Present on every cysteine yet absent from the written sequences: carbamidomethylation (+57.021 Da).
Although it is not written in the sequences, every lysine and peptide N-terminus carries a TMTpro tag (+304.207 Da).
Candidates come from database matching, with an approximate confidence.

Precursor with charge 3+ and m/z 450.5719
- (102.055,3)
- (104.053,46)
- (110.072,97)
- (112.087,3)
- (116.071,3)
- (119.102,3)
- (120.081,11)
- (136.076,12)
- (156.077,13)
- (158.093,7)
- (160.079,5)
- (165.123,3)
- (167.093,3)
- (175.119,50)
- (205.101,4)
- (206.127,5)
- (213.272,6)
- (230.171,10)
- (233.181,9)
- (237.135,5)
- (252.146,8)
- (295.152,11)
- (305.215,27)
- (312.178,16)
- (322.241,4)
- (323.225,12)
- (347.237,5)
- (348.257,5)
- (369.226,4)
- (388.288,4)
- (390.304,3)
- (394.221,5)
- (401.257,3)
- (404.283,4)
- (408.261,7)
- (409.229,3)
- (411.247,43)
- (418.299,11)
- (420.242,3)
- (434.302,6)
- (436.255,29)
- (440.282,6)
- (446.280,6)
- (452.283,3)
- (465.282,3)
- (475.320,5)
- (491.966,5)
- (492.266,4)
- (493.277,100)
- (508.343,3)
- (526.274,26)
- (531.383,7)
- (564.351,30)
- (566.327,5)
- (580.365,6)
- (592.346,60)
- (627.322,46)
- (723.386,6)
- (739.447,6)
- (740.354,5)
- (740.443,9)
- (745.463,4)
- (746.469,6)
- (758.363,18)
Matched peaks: 175.119 (y1); 312.178 (y2); 411.247 (y3); 206.127 (y3++); 526.274 (y4); 627.322 (y5); 758.363 (y6); 436.255 (b1); 493.277 (b2); 592.346 (b3); 723.386 (b4); 158.093 (y1-NH3); 295.152 (y2-NH3); 394.221 (y3-NH3); 740.354 (y6-H2O); 408.261 (a1); 465.282 (a2); 564.351 (a3); 237.135 (internal-VH); 104.053 (imm(M)); 110.072 (imm(H)); 112.087 (imm(R-NH3)); 305.215 (tag ion)
Match: MGVMTDVHR (firm)
Modified residues: only the fixed ones
Monoisotopic mass: 1348.6916 Da
Precursor mass error: +1.7 ppm
Bonds covered: 8 of 8
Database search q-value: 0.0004
Order not fixed by the main ion series: none

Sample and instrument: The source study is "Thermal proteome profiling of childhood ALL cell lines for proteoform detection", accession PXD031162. The sample material stems from Homo sapiens. Experimental condition: material: cells; health: childhood B cell precursor acute lymphoblastic leukemia; extract: soluble protein after heat treatment; fraction: 55. Peptides were generated by digestion with trypsin. Recorded with HCD fragmentation (instrument: Q Exactive HF).